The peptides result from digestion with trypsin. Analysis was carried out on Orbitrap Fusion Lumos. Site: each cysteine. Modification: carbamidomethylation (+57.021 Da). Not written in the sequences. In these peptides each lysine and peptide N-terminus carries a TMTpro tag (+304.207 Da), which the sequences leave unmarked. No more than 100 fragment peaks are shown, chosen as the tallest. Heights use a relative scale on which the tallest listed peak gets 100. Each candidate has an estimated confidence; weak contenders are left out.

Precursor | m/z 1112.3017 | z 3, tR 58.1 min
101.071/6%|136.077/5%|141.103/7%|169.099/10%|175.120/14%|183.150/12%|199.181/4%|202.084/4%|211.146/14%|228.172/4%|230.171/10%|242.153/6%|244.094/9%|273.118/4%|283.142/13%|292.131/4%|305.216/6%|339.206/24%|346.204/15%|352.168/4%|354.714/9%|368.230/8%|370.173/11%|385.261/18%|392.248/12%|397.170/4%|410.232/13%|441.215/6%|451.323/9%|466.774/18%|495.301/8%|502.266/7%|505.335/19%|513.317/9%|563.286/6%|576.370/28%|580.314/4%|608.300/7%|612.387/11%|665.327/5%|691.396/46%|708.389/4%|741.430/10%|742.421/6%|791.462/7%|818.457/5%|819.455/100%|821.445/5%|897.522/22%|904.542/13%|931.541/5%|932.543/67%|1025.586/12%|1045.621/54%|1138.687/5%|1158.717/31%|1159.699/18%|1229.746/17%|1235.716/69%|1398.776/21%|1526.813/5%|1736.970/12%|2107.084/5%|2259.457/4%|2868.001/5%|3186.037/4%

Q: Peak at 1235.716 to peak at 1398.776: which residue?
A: A residue mass of 163.063, that of tyrosine (Y), matches the observed gap of 163.060.

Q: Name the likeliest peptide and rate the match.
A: SLADQLLIAPANSPLQYPLQGVEVQPLR
Probability: 0.99

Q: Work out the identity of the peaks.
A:
* 175.120 = y1+
* 385.261 = y3+
* 513.317 = y4+
* 612.387 = y5+
* 741.430 = y6+
* 897.522 = y8+
* 1025.586 = y9+
* 1235.716 = y11+
* 1398.776 = y12+
* 1736.970 = y15+
* 392.248 = b1+
* 505.335 = b2+
* 576.370 = b3+
* 691.396 = b4+
* 819.455 = b5+
* 932.543 = b6+
* 1045.621 = b7+
* 1158.717 = b8+
* 1229.746 = b9+
* 368.230 = y3-NH3+
* 791.462 = a5+
* 904.542 = a6+
* 141.103 = AP-CO internal
* 169.099 = AP internal
* 183.150 = PL-CO internal
* 202.084 = NS internal
* 211.146 = PL internal
* 242.153 = QL internal
* 244.094 = DQ internal
* 273.118 = ANS internal
* 283.142 = PAN internal
* 292.131 = QY internal
* 339.206 = PLQ internal
* 370.173 = PANS internal
* 502.266 = PLQY internal
* 580.314 = PANSPL internal
* 101.071 = Q immonium
* 136.077 = Y immonium
* 305.216 = tag ion

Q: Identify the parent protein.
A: Beta-1,4 N-acetylgalactosaminyltransferase 1 (B4galnt1, Q09200), residues 131 to 158.

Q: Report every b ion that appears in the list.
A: b1, b2, b3, b4, b5, b6, b7, b8 and b9.

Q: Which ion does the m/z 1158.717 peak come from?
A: Peak m/z 1158.717 -> b8+: the first 8 residues (SLADQLLI), charge 1+.

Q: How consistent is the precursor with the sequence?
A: Theoretical m/z 1112.2946; mass error +6.3 ppm.